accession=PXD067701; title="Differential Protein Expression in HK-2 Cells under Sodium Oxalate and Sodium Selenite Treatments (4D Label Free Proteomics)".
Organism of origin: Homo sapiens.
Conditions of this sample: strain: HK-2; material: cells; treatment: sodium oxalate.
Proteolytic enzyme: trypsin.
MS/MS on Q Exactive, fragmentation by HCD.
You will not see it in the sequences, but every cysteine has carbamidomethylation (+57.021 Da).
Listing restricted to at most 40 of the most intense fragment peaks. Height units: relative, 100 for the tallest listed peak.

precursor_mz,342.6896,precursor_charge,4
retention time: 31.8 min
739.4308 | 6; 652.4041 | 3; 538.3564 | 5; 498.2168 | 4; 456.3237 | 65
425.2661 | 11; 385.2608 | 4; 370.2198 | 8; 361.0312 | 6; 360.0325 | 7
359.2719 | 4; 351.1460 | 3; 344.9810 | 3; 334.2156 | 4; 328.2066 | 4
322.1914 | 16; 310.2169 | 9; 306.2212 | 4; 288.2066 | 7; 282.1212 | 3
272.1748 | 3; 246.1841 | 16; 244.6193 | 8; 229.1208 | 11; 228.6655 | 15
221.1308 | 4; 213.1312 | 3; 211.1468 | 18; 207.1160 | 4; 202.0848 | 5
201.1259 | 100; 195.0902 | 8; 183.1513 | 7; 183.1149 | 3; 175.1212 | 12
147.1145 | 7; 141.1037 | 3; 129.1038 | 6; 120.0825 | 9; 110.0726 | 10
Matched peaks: {"175.12": "y1 +R", "288.21": "y2 +L", "425.27": "y3 +H", "538.36": "y4 +L", "652.40": "y5 +N", "739.43": "y6 +S", "370.22": "y6(2+)", "282.12": "b3 +SGH", "351.15": "b4-18", "498.22": "b5-18", "110.07": "immonium H", "120.08": "immonium F"}
Assignment: SGHSFLSNLHLR (confidence 99%)
Modifications: none; Chemical formula: C60H94N20O17; Monoisotopic mass: 1366.7106 Da; Intensity explained: 19%; Cleavages seen: 7 of 11; Protein: Tumor necrosis factor ligand superfamily member 10 (TNFSF10, P50591); Protein positions: 159-170; Species: Homo sapiens; Order taken from the database: S1-H3, S4-L6